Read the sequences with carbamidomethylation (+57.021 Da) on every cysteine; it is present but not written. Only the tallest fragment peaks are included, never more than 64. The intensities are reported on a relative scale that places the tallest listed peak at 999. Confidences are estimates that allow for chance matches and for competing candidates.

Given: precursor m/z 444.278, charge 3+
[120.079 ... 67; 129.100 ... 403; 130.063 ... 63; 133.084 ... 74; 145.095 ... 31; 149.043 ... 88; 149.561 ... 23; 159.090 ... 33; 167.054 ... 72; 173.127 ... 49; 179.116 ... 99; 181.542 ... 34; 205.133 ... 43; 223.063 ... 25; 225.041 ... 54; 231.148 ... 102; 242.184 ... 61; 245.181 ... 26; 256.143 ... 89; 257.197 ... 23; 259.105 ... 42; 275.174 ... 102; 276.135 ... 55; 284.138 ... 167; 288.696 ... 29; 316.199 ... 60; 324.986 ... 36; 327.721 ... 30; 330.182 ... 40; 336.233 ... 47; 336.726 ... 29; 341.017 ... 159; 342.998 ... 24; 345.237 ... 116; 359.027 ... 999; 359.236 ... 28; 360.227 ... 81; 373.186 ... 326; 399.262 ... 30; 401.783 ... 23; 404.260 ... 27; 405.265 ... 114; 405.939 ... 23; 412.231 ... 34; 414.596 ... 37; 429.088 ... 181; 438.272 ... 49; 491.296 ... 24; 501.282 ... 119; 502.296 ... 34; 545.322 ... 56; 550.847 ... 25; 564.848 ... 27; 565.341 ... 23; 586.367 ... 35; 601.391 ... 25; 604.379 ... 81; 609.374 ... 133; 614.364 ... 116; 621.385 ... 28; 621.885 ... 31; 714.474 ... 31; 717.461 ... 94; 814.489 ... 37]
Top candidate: LKKFSLLKPWA (very strong)
Theoretical neutral mass: 1329.8173 Da
Matched intensity: 27%
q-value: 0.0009
Protein match: Extracellular glycoprotein lacritin (LACRT, Q9GZZ8)
Protein positions: 128-138
Taxon: Homo sapiens
Neutral mass: 1329.812 Da
Order not shown by the fragments: K3-F4
Ions assigned:
276.14	y2
373.19	y3
501.28	y4
614.36	y5
814.49	y7
545.32	y9^2
609.37	y10^2
242.18	b2
604.38	b5
717.46	b6
359.24	b6^2
621.39	b10^2
586.37	b5-18
438.27	prec-18^3
412.23	internal-KPW
491.30	internal-KKFS
120.08	F immonium
159.09	W immonium
621.89	b10^2 M+1

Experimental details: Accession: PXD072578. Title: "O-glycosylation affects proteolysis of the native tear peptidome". The sample under study is from Homo sapiens. The sample: material: tear fluid; extract: endogenous peptides (10 kDa filtrate). Data were acquired on peptides that had not been treated with a protease. Peptides were fragmented with HCD and the spectra were recorded on Orbitrap Eclipse.